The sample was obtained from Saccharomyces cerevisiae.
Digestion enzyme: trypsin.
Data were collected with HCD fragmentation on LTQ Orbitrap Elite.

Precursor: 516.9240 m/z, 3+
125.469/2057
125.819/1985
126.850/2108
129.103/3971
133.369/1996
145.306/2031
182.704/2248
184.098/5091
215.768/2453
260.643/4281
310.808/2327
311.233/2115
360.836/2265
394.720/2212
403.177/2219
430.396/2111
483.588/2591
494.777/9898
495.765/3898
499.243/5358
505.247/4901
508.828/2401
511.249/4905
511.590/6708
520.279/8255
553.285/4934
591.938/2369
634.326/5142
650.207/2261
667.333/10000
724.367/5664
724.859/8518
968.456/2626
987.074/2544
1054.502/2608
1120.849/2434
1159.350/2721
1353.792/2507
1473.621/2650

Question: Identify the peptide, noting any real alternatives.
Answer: TNK[Succinyl]DDKLNPFEK, probability 0.98

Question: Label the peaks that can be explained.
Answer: 129.103 = y1-H2O, 260.643 = y4 2+, 495.765 = y8 2+, 511.249 = parent-NH3 3+, 520.279 = y4, 553.285 = y9 2+, 634.326 = y5, 667.333 = y10 2+, 724.367 = y11 2+

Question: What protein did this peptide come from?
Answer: Citrate/oxoglutarate carrier protein (YHM2, Q04013), residues 207 to 218.

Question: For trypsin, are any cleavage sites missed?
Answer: Missed cleavages: 1; C-terminal to K6.